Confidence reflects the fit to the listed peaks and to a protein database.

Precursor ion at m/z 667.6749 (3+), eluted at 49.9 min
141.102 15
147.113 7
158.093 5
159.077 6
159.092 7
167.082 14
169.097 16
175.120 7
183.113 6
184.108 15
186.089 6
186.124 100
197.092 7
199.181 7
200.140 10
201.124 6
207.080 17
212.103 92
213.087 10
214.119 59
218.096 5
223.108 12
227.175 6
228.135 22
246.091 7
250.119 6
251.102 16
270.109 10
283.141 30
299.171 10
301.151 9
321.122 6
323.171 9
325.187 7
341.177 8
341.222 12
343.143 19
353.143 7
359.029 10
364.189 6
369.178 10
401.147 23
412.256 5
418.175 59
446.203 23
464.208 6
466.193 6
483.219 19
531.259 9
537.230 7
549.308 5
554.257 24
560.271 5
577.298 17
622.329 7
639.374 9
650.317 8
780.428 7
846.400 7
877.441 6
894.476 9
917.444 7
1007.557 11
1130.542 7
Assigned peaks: int NA-CO = 158.093 | int PN-CO = 184.108 | int NA = 186.089 | a2+ = 186.124 | b2-NH3+ = 197.092 | int LL-CO = 199.181 | int LN-CO = 200.140 | y2+ = 207.080 | int PN = 212.103 | int PD = 213.087 | b2+ = 214.119 | int NM-CO = 218.096 | int SY-CO = 223.108 | int LL = 227.175 | int LN = 228.135 | int NM = 246.091 | int SY = 251.102 | int PDG = 270.109 | b3-H2O+ = 283.141 | int NAL = 299.171 | b3+ = 301.151 | y3+ = 321.122 | int NLP = 325.187 | int PNM = 343.143 | int SYL = 364.189 | int PDGV = 369.178 | y4-NH3+ = 401.147 | int NALL = 412.256 | y4+ = 418.175 | b4-H2O+ = 446.203 | b4+ = 464.208 | int PDGVN = 483.219 | y5+ = 531.259 | int PDGVNA = 554.257 | b5-NH3+ = 560.271 | b5+ = 577.298 | b8+ = 846.400 | b11+ = 1130.542
Peptide: NVSYLPDGVNALLNLPNMG (prob. 99%)
Molecular formula: C88H141N23O28S
Precursor mass error: -0.4 ppm
Share of listed intensity explained: 77%
Bond coverage: 10 of 18
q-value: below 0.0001
Source protein: Prohibitin (EmuJ_000738700, A0A068Y4X6)
Residues: 259-277
Species: Echinococcus multilocularis
Neutral mass: 2000.003 Da

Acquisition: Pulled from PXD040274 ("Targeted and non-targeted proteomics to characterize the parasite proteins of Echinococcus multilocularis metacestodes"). Sample organism: Echinococcus multilocularis. The sample: material: metacestode vesicle tissue; method: nanoLC C18, Q Exactive, data-dependent label-free. Proteolytic enzyme: trypsin. Fragmentation = HCD.